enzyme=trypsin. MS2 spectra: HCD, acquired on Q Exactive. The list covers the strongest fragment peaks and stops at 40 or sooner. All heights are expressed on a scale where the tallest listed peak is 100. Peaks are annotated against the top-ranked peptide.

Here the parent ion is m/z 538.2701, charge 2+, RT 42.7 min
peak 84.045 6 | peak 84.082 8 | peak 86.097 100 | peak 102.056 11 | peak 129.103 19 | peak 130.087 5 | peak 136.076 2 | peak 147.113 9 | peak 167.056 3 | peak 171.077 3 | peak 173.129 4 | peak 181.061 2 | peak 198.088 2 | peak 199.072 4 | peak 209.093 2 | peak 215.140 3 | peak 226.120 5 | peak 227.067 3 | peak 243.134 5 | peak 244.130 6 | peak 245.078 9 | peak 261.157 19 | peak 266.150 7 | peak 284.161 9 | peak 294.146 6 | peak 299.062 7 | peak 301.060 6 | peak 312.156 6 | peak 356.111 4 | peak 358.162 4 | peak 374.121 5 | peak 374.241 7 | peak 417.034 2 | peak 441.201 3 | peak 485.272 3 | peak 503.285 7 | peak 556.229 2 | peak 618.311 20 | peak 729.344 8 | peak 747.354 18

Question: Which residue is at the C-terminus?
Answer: Lysine, i.e. K.

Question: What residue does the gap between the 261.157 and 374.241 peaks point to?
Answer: The difference is 113.084, which corresponds to leucine or isoleucine (L/I), residue mass 113.084.

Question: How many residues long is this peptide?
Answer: 9 residues long.

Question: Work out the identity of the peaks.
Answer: 147.113 -> y1, 261.157 -> y2, 374.241 -> y3, 503.285 -> y4, 618.311 -> y5, 747.354 -> y6, 129.103 -> y1-H2O, 130.087 -> y1-NH3, 244.130 -> y2-NH3, 485.272 -> y4-H2O, 729.344 -> y6-H2O, 198.088 -> b2-H2O, 199.072 -> b2-NH3, 312.156 -> b3-NH3, 441.201 -> b4-NH3, 556.229 -> b5-NH3, 215.140 -> internal IE-CO, 227.067 -> internal ED-H2O, 243.134 -> internal IE, 245.078 -> internal ED, 356.111 -> internal EDE-H2O, 358.162 -> internal IED, 374.121 -> internal EDE, 84.045 -> imm. E-H2O, 84.082 -> imm. K-NH3, 86.097 -> imm. L/I, 102.056 -> imm. E

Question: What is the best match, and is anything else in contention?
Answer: QSIEDELNK (99%)